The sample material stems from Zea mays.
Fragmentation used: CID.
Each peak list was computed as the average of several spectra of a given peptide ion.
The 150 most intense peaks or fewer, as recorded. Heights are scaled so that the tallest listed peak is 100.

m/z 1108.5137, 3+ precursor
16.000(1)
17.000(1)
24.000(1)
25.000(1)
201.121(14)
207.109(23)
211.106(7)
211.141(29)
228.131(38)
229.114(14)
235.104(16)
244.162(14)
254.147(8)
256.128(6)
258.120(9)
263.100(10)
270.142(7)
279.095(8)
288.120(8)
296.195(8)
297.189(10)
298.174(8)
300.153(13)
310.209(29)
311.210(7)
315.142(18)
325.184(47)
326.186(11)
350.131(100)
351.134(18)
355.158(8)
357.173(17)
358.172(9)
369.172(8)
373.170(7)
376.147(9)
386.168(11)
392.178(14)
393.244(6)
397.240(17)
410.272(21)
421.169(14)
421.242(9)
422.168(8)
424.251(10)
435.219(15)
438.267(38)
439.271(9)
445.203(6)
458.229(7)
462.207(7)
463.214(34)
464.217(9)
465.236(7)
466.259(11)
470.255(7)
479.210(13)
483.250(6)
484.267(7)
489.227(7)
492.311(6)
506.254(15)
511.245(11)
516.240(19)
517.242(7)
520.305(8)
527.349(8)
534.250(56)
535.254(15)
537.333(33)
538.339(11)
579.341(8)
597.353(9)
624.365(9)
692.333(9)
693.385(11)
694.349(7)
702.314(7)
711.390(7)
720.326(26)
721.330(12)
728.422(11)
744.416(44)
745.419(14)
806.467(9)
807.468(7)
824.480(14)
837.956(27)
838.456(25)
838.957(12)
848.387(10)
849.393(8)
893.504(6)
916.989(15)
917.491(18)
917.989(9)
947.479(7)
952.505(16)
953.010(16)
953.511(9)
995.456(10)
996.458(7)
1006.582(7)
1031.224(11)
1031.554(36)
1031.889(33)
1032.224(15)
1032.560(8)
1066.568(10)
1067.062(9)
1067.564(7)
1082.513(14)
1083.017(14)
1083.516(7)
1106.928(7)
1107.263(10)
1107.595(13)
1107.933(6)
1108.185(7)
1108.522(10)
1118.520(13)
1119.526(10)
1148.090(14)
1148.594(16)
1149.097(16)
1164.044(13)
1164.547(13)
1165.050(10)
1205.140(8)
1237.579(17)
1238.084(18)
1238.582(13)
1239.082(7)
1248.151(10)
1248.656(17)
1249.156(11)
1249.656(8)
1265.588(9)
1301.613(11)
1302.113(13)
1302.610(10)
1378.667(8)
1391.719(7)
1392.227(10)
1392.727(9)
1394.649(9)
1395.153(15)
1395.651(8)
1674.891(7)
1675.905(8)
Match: SFDLAWQ(deam)FYGDN(deam)VGETILFGDSDPTSSKPK 90%
Modifications: deamidation on Q7 and deamidation on N12 | Elemental formula: C151H215N33O52 | Backbone bonds with an ion: 10 of 29
Assigned peaks: 350.131 is b3, 534.250 is b5, 744.416 is y7, 463.214 is b4, 720.326 is b6, 207.109 is a2, 516.240 is b5-18, 351.134 is b3 M+1, 235.104 is b2, 535.254 is b5 M+1, 506.254 is a5, 435.219 is a4, 244.162 is y2, 745.419 is y7 M+1, 1118.520 is y11, 300.153 is internal DLA, 721.330 is b6 M+1, 1119.526 is y11 M+1, 692.333 is a6, 1265.588 is y12, 464.217 is b4 M+1, 1378.667 is y13, 288.120 is internal GET, 702.314 is b6-18, 373.170 is internal PTSS, 517.242 is b5-18 M+1, 445.203 is b4-18